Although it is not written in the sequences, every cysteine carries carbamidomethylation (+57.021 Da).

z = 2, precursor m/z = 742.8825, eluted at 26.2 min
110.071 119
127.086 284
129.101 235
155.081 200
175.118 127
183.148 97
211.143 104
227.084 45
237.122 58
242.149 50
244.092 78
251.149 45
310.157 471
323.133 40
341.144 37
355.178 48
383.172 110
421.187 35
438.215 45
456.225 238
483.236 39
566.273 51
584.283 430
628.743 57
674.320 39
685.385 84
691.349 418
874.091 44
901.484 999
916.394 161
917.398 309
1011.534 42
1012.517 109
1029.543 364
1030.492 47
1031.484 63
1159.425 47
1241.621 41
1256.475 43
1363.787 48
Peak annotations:
- y1, 175.118
- y6, 691.349
- y8, 901.484
- y9, 1029.543
- b2, 456.225
- b3, 584.283
- y6-NH3, 674.320
- y9-NH3, 1012.517
- b2-H2O, 438.215
- b3-H2O, 566.273
- internal-PI-CO, 183.148
- internal-PI, 211.143
- internal-K[Biotin]Q, 483.236
Best hit: TK[Biotin]QPIPAAYNR
Confidence: 0.40
Measured neutral mass: 1483.750 Da

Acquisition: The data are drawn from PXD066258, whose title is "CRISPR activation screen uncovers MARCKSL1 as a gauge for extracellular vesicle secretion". In terms of species, the sample is from Homo sapiens. Digest: trypsin. Fragmentation by HCD.